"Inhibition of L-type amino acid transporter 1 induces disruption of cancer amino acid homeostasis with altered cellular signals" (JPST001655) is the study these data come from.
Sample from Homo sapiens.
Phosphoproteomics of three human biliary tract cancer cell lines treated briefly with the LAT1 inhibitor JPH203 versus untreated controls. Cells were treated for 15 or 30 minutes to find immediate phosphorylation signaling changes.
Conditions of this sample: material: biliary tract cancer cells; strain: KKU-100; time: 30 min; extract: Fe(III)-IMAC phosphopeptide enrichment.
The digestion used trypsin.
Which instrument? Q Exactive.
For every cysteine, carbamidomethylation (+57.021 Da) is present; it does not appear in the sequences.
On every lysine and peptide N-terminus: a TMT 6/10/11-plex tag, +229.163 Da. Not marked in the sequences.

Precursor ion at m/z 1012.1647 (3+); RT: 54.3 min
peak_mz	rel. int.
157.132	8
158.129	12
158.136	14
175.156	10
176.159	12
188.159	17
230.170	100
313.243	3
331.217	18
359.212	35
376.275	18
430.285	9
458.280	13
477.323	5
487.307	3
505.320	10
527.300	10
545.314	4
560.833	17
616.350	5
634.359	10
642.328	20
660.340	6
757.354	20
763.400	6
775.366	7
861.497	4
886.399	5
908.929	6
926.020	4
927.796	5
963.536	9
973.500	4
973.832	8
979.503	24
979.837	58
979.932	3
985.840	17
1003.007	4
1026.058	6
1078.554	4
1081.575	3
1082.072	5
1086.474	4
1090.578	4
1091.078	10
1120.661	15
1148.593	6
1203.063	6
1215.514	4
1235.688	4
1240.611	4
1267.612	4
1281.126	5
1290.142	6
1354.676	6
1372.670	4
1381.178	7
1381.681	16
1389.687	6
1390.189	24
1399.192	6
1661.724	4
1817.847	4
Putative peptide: EVS(ph)DDEAEEKEDKEEEK (99%)
Modifications: phosphorylation on S3 | Formula: C113[13C]16H209N24[15N]4O52P | Calculated monoisotopic mass: 3033.4726 Da | Error: -0.1 ppm | Bond coverage: 12 of 16 | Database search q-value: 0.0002 | Protein match: Heat shock protein HSP 90-alpha (HSP90AA1, P07900) | Measured neutral mass: 3033.472 Da | Residues the ladder does not order: S3-D5, A7-E8, K10-E11
Ion assignments: 376.275 y1; 505.320 y2; 634.359 y3; 763.400 y4; 1120.661 y5; 560.833 y5²⁺; 1235.688 y6; 861.497 y8²⁺; 926.020 y9²⁺; 1026.058 y11²⁺; 1090.578 y12²⁺; 359.212 b1; 458.280 b2; 487.307 y2-H2O; 616.350 y3-H2O; 1081.575 y12-H2O²⁺; 1082.072 y12-NH3²⁺; 527.300 b3-H3PO4; 642.328 b4-H3PO4; 757.354 b5-H3PO4; 886.399 b6-H3PO4; 1086.474 b8-H3PO4; 1215.514 b9-H3PO4; 908.929 b12-H3PO4²⁺; 1281.126 b16-H3PO4²⁺; 331.217 a1; 430.285 a2; 979.503 precursor-H3PO4³⁺; 230.170 cleaved tag; 979.837 precursor-H3PO4³⁺ iso1; 1091.078 y12²⁺ iso1